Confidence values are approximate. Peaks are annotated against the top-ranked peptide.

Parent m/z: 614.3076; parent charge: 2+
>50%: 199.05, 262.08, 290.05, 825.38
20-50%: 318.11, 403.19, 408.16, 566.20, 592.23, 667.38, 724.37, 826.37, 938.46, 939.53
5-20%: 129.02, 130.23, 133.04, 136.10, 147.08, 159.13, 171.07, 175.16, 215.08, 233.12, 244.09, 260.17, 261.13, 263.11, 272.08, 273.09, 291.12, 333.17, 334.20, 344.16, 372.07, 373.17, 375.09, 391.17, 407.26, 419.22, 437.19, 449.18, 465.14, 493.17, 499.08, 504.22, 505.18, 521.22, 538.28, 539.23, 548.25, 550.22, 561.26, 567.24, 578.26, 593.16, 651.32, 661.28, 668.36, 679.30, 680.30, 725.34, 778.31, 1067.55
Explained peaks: 129.02 y1-18, 133.04 a1, 136.10 imm(Y), 147.08 y1, 260.17 y2, 262.08 a2, 272.08 b2-18, 290.05 b2, 375.09 a3, 403.19 b3, 407.26 y3, 504.22 b4, 561.26 b5, 667.38 y5, 668.36 y5+i, 724.37 y6, 725.34 y6+i, 825.38 y7, 826.37 y7+i, 938.46 y8, 939.53 y8+i, 1067.55 y9
Sequence: C(cam)EITGPYFIK
Assignment confidence: near certain
Modified residues: carbamidomethylation on C1
Elemental formula: C57H86N12O16S
Precursor error: +0.1 ppm
Bonds covered: 8 of 9
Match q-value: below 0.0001
Stretches of unproven order: P6-Y7

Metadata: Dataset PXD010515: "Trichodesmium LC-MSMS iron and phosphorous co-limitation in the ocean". This sample is of Trichodesmium erythraeum IMS101 origin. Proteins were digested with trypsin. The measurements were made on Orbitrap Fusion. Expect fragment mass errors of up to 0.5 m/z.